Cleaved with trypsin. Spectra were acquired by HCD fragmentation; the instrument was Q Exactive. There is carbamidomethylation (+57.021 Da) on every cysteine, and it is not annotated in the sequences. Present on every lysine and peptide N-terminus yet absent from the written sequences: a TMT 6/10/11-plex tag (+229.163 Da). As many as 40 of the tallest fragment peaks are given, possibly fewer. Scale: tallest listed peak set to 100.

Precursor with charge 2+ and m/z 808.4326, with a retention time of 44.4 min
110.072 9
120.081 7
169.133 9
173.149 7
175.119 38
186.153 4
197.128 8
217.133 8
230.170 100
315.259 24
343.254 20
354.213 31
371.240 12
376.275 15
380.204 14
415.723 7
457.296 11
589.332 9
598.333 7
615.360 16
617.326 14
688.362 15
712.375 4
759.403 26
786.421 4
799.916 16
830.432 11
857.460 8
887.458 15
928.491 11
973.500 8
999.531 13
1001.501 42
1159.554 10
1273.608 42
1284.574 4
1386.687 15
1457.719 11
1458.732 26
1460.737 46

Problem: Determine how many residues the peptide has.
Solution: Residue count: 13.

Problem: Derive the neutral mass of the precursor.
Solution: Using (m/z − 1.00728) × 2, the mass is 1614.851 Da.

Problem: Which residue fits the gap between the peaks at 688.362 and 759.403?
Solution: Delta = 71.041; match: alanine (A) (residue mass 71.037).

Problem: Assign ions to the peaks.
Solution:
mz,ion
175.119,y_1+
371.240,y_3+
615.360,y_5+
786.421,y_7+
857.460,y_8+
928.491,y_9+
999.531,y_10+
1273.608,y_12+
343.254,b_1+
457.296,b_2+
617.326,b_3+
688.362,b_4+
759.403,b_5+
830.432,b_6+
887.458,b_7+
1001.501,b_8+
354.213,y_3-NH3+
598.333,y_5-NH3+
712.375,y_6-NH3+
315.259,a_1+
589.332,a_3+
973.500,a_8+
799.916,precursor-NH3++
169.133,internal PV-CO
197.128,internal PV
120.081,imm F
230.170,cleaved tag

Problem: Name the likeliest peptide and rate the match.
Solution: INCAAAGNPFPVR
Probability correct: 99%
Runners-up: nothing close

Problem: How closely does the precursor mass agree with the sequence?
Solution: The expected m/z is 808.4324, making the error +0.2 ppm.

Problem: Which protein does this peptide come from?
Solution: Tyrosine-protein kinase receptor Tie-1 (Tie1, B5DFD6), residues 371 to 383.